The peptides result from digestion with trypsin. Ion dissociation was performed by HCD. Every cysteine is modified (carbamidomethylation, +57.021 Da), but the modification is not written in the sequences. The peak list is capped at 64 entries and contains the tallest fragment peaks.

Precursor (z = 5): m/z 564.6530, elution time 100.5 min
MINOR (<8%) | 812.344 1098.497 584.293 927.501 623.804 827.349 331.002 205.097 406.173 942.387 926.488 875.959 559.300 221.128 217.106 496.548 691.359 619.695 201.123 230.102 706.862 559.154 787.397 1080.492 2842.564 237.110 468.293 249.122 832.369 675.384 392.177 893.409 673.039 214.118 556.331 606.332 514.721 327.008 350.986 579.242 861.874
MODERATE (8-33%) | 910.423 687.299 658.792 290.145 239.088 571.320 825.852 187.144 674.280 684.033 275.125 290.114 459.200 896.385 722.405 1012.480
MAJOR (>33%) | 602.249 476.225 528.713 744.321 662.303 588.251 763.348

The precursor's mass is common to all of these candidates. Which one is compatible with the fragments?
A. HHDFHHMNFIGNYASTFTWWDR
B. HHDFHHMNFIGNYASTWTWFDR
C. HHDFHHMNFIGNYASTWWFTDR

Choose A, HHDFHHMNFIGNYASTFTWWDR.

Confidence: secure, 99%
Explained peaks:
602.25  b9^2
476.23  y3
528.71  b8^2
744.32  b12^2
662.30  y4
763.35  y5
910.42  y6
687.30  b11^2
658.79  b10^2
290.15  y2
825.85  b13^2
674.28  b5
275.13  b2
459.20  y3-NH3
896.39  b15-NH3^2
1098.50  y8
406.17  b6^2
942.39  b7
221.13  int(TF-CO)
496.55  b12^3
230.10  y3-NH3^2
1080.49  y8-H2O
249.12  int(TF)